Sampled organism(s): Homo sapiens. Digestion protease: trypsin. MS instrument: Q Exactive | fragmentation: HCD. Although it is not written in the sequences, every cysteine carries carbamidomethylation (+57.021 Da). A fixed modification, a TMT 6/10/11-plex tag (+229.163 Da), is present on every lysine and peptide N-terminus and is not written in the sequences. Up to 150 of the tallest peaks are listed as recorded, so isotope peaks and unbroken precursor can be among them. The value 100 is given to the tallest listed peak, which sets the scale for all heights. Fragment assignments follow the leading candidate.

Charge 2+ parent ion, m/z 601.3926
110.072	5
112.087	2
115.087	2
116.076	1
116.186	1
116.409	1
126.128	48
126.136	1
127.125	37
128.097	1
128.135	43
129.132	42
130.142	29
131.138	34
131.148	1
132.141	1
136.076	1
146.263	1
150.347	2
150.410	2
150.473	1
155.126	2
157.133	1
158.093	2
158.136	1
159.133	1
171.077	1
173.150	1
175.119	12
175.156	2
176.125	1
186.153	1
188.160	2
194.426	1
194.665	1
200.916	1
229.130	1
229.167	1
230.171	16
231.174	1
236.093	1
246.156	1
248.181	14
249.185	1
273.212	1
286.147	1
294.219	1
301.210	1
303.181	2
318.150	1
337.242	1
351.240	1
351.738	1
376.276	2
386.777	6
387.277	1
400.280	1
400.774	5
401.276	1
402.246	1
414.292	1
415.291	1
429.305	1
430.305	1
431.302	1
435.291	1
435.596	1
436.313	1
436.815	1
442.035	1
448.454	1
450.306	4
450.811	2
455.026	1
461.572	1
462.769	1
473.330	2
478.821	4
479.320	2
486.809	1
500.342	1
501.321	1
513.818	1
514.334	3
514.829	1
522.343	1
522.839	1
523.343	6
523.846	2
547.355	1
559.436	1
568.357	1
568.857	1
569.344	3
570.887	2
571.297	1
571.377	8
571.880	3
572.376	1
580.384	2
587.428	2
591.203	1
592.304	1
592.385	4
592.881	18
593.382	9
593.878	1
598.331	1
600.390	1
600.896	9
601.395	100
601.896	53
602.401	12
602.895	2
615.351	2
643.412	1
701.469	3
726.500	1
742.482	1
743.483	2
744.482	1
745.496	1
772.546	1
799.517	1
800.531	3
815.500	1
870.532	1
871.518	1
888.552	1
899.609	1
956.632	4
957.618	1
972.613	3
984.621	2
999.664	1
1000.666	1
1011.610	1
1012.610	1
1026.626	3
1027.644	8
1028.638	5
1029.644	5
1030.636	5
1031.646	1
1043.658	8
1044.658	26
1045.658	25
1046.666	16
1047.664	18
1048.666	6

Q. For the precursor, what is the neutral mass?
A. 1200.771 Da. Working: subtract the proton mass 1.00728 from the m/z, then multiply by 2.

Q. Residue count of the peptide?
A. It contains 7 residues.

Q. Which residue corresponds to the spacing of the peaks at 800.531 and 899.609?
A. Measured gap 99.078 versus residue mass 99.068: a match to valine (V).

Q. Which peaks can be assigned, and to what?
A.
112.087  imm R-NH3
126.128  reporter ion
126.136  reporter ion
127.125  reporter ion
128.135  reporter ion
129.132  reporter ion
130.142  reporter ion
131.138  reporter ion
131.148  reporter ion
132.141  reporter ion iso1
158.093  y_1-NH3
175.119  y_1
176.125  y_1 iso1
229.130  y_2-NH3
230.171  tag ion
231.174  tag ion iso1
246.156  y_2
286.147  y_3-NH3
303.181  y_3
402.246  y_4
450.306  b_4++
450.811  b_4++ iso1
478.821  b_5++
479.320  b_5++ iso1
501.321  y_5
514.334  b_6++
559.436  a_1
587.428  b_1
592.385  precursor-H2O++
592.881  precursor-NH3++
593.382  precursor-NH3++ iso1
593.878  precursor-NH3++ iso2
598.331  y_6-NH3
601.395  precursor++
601.896  precursor++ iso1
602.401  precursor++ iso2
615.351  y_6
701.469  b_2
772.546  a_3
800.531  b_3
899.609  b_4
956.632  b_5

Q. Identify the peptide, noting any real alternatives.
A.
1) KNVVGAR [0.99]

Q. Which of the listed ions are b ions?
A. b1, b2, b3, b4, b5 and b6.

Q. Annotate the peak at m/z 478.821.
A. m/z 478.821 is labelled b_5++, which refers to the first 5 residues (KNVVG), charge 2+.